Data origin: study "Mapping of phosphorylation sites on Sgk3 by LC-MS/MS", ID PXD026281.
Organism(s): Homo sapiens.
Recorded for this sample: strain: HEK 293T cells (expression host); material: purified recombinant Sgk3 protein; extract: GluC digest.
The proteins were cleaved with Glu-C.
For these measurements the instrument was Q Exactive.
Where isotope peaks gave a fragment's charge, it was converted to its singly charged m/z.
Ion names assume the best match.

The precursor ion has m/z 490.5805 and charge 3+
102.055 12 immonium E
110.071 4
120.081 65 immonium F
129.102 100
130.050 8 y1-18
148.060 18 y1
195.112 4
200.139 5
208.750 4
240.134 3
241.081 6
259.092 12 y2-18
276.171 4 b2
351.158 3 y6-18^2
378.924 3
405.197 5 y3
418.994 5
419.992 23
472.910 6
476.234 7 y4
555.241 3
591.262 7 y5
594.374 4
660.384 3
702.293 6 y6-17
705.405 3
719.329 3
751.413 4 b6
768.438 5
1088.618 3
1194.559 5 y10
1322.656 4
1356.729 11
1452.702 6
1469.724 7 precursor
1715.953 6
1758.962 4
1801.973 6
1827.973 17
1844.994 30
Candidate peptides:
* FKKFAEQDAKEE (0.99)
Chemical formula: C66H100N16O22 | Precursor mass error: -0.1 ppm | Bonds covered: 6 of 11 | Protein match: Peptidyl-prolyl cis-trans isomerase FKBP5 (FKBP5, Q13451) | Precursor neutral mass: 1468.720 Da